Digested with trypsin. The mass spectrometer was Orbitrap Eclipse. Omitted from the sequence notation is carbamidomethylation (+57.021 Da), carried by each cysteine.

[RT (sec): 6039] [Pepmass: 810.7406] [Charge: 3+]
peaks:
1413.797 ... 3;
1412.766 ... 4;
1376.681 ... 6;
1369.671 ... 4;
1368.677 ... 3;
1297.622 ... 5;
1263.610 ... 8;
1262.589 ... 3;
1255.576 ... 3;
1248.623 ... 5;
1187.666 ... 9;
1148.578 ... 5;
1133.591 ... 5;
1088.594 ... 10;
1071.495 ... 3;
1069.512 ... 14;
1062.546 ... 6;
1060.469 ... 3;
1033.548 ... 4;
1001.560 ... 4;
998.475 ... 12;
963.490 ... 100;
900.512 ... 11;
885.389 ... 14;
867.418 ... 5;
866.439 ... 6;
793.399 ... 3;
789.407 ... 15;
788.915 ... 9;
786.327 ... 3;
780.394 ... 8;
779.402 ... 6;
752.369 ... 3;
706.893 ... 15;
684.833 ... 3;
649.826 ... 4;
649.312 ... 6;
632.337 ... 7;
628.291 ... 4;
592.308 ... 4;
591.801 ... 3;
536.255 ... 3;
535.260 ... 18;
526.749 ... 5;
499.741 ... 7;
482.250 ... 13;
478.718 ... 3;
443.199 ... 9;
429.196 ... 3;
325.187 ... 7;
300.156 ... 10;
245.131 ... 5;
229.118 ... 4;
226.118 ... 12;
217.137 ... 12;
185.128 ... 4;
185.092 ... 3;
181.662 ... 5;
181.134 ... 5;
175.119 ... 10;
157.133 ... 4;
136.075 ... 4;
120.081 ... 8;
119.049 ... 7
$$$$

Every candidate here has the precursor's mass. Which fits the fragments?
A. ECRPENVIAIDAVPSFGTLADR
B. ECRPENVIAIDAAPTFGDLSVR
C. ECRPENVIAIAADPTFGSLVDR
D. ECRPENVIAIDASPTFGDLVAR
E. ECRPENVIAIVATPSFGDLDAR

Candidate A.

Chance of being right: 99%
Peak annotations:
y9 963.490
b9++ 535.260
b7 885.389
b9 1069.512
y9++ 482.250
b8 998.475
y1 175.119
AID internal 300.156
b7++ 443.199
immonium F 120.081
b8++ 499.741
y6 632.337
b11++ 649.312
y8 866.439
y7 779.402
y12 1248.623
b9-NH3++ 526.749
b11 1297.622
y11 1133.591
ID internal 229.118
IA internal 185.128
IA-CO internal 157.133
b10++ 13C 592.308
b10++ 591.801
b6 786.327
PS internal 185.092
b12++ 684.833